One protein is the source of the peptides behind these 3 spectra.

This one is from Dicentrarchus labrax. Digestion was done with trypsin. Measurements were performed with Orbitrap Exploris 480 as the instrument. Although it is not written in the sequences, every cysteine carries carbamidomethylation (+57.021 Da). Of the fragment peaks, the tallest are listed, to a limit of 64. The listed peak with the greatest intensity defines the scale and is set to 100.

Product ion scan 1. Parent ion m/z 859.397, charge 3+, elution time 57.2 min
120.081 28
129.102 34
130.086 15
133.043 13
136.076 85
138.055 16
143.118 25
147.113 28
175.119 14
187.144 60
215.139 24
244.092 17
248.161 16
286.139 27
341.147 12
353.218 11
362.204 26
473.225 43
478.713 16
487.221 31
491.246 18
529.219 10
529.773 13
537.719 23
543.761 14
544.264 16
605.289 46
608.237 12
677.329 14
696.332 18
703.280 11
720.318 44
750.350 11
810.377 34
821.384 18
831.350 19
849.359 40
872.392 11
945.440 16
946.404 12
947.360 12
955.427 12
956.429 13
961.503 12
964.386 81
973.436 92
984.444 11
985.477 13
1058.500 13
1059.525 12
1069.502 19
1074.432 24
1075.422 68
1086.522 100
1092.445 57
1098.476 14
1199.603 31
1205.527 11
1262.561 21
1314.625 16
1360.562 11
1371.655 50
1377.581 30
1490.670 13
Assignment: TLTDHQNYLIDGIQDEN(deam)NENTK
Probability correct: 0.90
Other possibilities: TLTDHQNYLIDGIQDENN(deam)ENTK 0.05
Same sequence; the site is what is uncertain.
Peak identities (first sequence): 1086.522 b9; 973.436 b8; 136.076 imm. Y; 964.386 y8; 1075.422 y9-NH3; 187.144 a2; 1092.445 y9; 1371.655 b12; 605.289 y5; 720.318 y6; 849.359 y7; 810.377 b7; 129.102 y1-H2O; 1199.603 b10; 487.221 b8 2+; 1377.581 y12; 147.113 y1; 286.139 int IDG; 362.204 y3; 215.139 b2; 1074.432 y9-H2O; 537.719 y9-H2O 2+; 1262.561 y11; 1069.502 b9-NH3; 831.350 y7-H2O; 696.332 b6; 491.246 y4; 244.092 int QD; 1314.625 b11; 248.161 y2; 544.264 b9 2+ isotope; 478.713 b8-NH3 2+; 945.440 a8; 130.086 y1-NH3; 677.329 b12-H2O 2+; 543.761 b9 2+; 956.429 b8-H2O isotope; 1490.670 y13; 955.427 b8-H2O; 947.360 y8-NH3; 1360.562 y12-NH3; 1205.527 y10

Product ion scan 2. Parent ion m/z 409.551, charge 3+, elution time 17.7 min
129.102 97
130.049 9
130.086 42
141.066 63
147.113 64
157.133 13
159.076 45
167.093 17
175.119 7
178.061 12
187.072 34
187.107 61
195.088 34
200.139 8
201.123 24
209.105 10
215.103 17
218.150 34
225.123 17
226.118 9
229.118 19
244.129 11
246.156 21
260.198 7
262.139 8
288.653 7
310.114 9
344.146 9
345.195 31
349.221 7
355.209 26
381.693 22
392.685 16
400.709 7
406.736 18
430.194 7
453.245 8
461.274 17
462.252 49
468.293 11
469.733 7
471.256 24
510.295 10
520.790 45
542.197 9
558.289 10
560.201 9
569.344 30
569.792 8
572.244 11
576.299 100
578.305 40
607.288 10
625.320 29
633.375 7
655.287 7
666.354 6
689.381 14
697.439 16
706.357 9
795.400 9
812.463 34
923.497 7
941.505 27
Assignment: ADVEDKTIHAK
Probability correct: 0.99
Other possibilities: none
Peak identities: 129.102 y1-H2O; 147.113 y1; 187.107 int DV-CO; 462.252 y8-H2O 2+; 159.076 a2; 520.790 y9 2+; 130.086 y1-NH3; 578.305 y10 2+; 187.072 b2; 812.463 y7; 218.150 y2; 569.344 y5; 941.505 y8; 355.209 y3; 471.256 y8 2+; 201.123 y2-NH3; 229.118 int VE; 406.736 y7 2+; 215.103 int DV; 697.439 y6; 468.293 y4; 244.129 int DK; 209.105 int HA; 344.146 int DVE; 569.792 y10-NH3 2+; 200.139 y2-H2O; 349.221 y6 2+; 923.497 y8-H2O

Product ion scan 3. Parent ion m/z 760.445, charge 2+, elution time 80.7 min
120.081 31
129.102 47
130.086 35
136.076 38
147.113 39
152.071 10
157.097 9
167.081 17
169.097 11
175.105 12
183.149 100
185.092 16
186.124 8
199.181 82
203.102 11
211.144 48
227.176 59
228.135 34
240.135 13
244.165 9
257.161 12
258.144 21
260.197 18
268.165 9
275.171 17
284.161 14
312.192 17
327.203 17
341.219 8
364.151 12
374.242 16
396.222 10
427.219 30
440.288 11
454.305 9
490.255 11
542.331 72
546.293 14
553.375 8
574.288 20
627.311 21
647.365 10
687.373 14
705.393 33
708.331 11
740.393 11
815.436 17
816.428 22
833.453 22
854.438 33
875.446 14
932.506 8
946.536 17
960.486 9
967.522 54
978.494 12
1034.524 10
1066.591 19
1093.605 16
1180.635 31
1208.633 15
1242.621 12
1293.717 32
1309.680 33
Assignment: LILNVINLHDDLK
Probability correct: 0.99
Other possibilities: none
Peak identities: 199.181 a2; 227.176 b2; 967.522 y8; 129.102 y1-H2O; 147.113 y1; 130.086 y1-NH3; 854.438 y7; 1293.717 y11; 1180.635 y10; 627.311 y5; 1066.591 y9; 260.197 y2; 327.203 int LNV; 740.393 y6; 490.255 y4; 440.288 int ILNV; 647.365 y11 2+; 454.305 b4; 341.219 int ILN; 553.375 b5

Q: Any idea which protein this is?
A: B30.2/SPRY domain-containing protein (si:ch211-14a17.10, A0A8P4GA14).